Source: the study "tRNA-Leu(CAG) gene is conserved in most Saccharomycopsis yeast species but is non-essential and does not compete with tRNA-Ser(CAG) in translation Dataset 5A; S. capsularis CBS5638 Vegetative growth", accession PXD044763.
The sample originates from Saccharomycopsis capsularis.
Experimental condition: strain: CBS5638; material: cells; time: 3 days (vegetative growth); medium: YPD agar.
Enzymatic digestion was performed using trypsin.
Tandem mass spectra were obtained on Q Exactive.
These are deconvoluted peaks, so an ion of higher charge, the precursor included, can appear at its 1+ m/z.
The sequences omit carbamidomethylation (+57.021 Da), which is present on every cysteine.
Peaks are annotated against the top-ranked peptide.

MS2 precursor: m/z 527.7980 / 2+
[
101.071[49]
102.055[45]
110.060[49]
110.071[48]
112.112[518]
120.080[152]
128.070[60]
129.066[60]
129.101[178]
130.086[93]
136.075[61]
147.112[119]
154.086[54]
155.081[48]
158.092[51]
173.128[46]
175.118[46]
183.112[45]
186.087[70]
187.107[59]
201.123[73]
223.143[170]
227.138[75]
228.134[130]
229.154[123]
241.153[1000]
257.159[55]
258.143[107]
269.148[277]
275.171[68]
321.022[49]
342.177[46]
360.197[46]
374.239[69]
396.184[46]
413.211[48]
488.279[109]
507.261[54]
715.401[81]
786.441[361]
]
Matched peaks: [(147.11, "y1"), (275.17, "y2"), (374.24, "y3"), (488.28, "y4"), (715.40, "y6"), (786.44, "y7"), (269.15, "b2"), (129.10, "y1-H2O"), (130.09, "y1-NH3"), (257.16, "y2-H2O"), (258.14, "y2-NH3"), (128.07, "a1"), (241.15, "a2"), (158.09, "int AN-CO"), (186.09, "int AN"), (228.13, "int NL"), (342.18, "int NLN"), (413.21, "int ANLN"), (101.07, "Q immonium"), (102.06, "E immonium")]
Possible peptides:
* [Delta:H(2)C(2)]-ELANLNVQK (85%)
Share of listed intensity explained: 62%; Bonds covered: 6 of 8; Observed mass: 1053.581 Da; Order not fixed by the main ion series: E1-L2, N4-L5